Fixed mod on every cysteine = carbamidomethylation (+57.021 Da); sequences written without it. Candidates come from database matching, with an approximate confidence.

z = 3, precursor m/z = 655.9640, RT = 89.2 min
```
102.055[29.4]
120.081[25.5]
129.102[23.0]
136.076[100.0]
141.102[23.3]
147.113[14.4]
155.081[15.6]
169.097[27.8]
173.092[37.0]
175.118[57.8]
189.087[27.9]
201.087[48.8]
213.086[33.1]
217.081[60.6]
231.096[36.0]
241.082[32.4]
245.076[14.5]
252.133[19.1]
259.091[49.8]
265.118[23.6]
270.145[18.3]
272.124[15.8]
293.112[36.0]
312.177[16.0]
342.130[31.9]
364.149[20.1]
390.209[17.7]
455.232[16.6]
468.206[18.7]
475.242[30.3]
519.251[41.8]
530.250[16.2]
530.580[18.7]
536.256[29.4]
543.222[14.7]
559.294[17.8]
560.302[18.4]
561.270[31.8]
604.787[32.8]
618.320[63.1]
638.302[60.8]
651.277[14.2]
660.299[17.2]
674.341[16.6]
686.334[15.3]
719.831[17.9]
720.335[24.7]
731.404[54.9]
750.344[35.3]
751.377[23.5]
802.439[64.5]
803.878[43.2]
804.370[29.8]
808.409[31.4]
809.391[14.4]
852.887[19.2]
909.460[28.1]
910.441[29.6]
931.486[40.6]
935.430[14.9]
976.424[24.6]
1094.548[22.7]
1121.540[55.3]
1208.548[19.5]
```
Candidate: EETPATESPDTGLYYHR
P(correct): 99%
Formula: C85H124N22O32; Mass error: -2.6 ppm; Intensity explained: 42%; Taxon: Homo sapiens; Stretches of unproven order: P4-A5, T6-E7, P9-D10, G12-L13
Peak identities: y1 175.118, y2 312.177, y3 475.242, y4 638.302, y6 808.409, y7 909.460, y7(2+) 455.232, y9 1121.540, y9(2+) 561.270, y10(2+) 604.787, y12(2+) 719.831, y14(2+) 803.878, y14(3+) 536.256, b2 259.091, y11-18(2+) 660.299, b2-18 241.082, b3-18 342.130, a1 102.055, a2 231.096, int(TPA-18) 252.133, int(TPA) 270.145, imm(Y) 136.076, y12(2+)+i 720.335

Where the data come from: The sample derives from Homo sapiens. Sample details: material: colorectal tissue, microdissected cells (FFPE); clinical group: normal mucosa. The peptides result from digestion with trypsin. Ions fragmented via HCD.